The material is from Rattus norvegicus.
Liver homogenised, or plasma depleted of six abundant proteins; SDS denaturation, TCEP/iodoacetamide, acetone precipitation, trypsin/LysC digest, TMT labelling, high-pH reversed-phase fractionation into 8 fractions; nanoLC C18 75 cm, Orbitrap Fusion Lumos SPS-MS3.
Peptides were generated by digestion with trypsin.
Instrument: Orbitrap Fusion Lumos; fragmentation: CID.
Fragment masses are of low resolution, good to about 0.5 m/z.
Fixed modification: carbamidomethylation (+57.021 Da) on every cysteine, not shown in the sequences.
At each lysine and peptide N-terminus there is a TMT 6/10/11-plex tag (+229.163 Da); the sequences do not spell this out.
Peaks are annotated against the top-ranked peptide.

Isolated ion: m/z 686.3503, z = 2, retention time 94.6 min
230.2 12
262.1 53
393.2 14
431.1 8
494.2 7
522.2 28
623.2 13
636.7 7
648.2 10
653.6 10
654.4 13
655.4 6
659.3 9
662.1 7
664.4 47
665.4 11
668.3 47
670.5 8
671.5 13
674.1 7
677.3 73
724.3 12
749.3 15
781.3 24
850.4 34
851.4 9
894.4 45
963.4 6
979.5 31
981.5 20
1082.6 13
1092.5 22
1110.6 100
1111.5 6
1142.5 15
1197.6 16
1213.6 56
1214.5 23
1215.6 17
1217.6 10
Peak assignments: y2 +SR = 262.1, y6 = 648.2, y7 +T = 749.3, y8 +T = 850.4, y9 +E = 979.5, b1 +Y = 393.2, b2 +E = 522.2, b3 +T = 623.2, b4 +T = 724.3, b5 +G = 781.3, b6 +L = 894.4, b7 +S = 981.5, b8 +E = 1110.6, b9 +S = 1197.6, b7-H2O = 963.4, b8-H2O = 1092.5, a2 = 494.2, a8 = 1082.6, parent-H2O++ = 677.3, y8 M+1 = 851.4, b8 M+1 = 1111.5
Candidates, best first:
* YETTGLSESR: very high, 99%
PTMs: only the fixed ones
Theoretical neutral mass: 1370.6881 Da
Mass error: -1.5 ppm
Explained intensity: 63%
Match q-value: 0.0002
Species: Rattus norvegicus
Neutral mass: 1370.686 Da
Order not fixed by the main ion series: none